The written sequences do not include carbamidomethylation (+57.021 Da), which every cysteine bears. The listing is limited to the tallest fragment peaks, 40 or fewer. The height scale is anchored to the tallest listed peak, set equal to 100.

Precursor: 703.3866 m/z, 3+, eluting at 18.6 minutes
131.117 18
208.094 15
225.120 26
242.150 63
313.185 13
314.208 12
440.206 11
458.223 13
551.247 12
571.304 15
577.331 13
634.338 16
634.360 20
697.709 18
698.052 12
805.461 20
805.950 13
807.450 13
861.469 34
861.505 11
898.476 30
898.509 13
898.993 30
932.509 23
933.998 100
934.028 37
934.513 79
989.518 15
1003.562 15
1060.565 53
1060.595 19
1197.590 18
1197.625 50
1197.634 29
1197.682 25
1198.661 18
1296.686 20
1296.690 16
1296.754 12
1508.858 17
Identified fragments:
b2-NH3: 225.120
b2: 242.150
b3: 313.185
internal TVL: 314.208
y5: 577.331
y6: 634.360
p-NH3+++: 697.709
y17++: 805.461
y9: 861.469
y19++: 898.476
y10: 932.509
y20++: 933.998
y21-NH3++: 989.518
y11: 1003.562
y12: 1060.565
y13: 1197.634
y14: 1296.690
y16: 1508.858
Leading candidate: LQAGETVLVHGAAGGIGTSTLR
Assignment confidence: confident, 99%
Modifications: none
Chemical formula: C90H154N28O30
Matched intensity: 53%
Bonds covered: 12 of 21
Precursor neutral mass: 2107.138 Da
Order not fixed by the main ion series: L1-Q2, G4-E5, V7-L8, G14-I16, T18-R22

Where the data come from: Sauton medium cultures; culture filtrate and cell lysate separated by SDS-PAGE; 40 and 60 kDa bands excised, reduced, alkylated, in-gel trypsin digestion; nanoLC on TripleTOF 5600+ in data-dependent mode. Protein digestion was performed with trypsin. The measurements were made on TripleTOF 5600.